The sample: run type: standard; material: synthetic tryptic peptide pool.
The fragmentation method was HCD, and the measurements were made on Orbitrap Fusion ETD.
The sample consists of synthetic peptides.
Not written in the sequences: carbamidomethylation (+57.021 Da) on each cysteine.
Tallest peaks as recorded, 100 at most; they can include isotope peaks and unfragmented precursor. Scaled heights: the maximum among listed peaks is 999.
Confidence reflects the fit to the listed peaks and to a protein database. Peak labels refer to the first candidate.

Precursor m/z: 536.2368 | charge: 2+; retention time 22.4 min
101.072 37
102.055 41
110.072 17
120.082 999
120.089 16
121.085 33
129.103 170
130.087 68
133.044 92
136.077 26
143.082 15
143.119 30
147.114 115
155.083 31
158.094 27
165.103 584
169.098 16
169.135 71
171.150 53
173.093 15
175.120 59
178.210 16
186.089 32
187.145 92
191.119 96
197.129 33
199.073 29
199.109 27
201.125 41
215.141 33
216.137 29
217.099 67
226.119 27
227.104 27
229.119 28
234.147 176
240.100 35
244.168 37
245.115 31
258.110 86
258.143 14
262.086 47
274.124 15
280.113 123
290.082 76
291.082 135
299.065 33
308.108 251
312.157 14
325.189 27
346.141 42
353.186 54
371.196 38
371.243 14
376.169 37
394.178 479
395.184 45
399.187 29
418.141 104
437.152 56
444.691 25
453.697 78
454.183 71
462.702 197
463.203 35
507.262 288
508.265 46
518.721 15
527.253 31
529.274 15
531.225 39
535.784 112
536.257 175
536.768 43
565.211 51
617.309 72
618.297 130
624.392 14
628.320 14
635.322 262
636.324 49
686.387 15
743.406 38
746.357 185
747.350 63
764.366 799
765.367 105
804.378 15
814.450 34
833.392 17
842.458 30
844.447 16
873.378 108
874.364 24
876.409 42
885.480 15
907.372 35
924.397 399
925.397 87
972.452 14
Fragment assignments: 147.114 is y1 +K; 234.147 is y2 +S; 394.178 is y3 +C; 507.262 is y4 +I; 635.322 is y5 +Q; 764.366 is y6 +E; 924.397 is y7 +C; 462.702 is y7++; 308.108 is b2 +FC; 437.152 is b3 +E; 565.211 is b4 +Q; 129.103 is y1-H2O; 130.087 is y1-NH3; 216.137 is y2-H2O; 376.169 is y3-H2O; 617.309 is y5-H2O; 618.297 is y5-NH3; 746.357 is y6-H2O; 453.697 is y7-H2O++; 280.113 is a2; 240.100 is internal EQ-H2O; 258.110 is internal EQ; 262.086 is internal CE-CO; 274.124 is internal IC; 290.082 is internal CE; 353.186 is internal EQI-H2O; 371.196 is internal EQI; 418.141 is internal CEQ; 531.225 is internal CEQI; 101.072 is imm. Q; 102.055 is imm. E; 120.082 is imm. F; 133.044 is imm. C(cam); 121.085 is imm. F iso1; 395.184 is y3 iso1; 463.203 is y7++ iso1; 508.265 is y4 iso1; 636.324 is y5 iso1; 747.350 is y6-H2O iso1; 765.367 is y6 iso1; 925.397 is y7 iso1
Peptide candidates:
1) FCEQICSK (prob. 99%)
Molecular formula: C44H70N12O15S2
Matched intensity: 68%
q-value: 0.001
Precursor neutral mass: 1070.459 Da
Order not shown by the fragments: none